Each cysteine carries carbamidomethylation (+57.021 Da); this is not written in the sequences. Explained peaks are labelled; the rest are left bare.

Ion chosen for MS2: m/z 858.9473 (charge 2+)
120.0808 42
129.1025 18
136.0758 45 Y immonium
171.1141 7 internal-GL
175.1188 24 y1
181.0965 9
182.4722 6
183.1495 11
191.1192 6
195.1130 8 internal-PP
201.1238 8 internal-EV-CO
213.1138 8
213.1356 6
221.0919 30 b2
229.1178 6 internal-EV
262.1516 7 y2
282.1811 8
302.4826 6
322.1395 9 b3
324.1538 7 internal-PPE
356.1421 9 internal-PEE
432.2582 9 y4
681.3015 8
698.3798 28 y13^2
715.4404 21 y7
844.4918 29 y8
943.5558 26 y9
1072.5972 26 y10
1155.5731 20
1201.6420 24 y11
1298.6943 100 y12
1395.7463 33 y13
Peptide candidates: {"YGTPPEEVEGLLAVSR": "99%"}
Theoretical neutral mass: 1715.8730 Da
Explained intensity: 76%
Bonds covered: 11 of 15
Observed mass: 1715.880 Da
Residues the ladder does not order: Y1-G2, G10-L12, A13-V14

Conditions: The origin of the sample is Microbacterium sp. The sample: strain: HG3. Cleavage enzyme: trypsin. Source instrument: Q Exactive HF.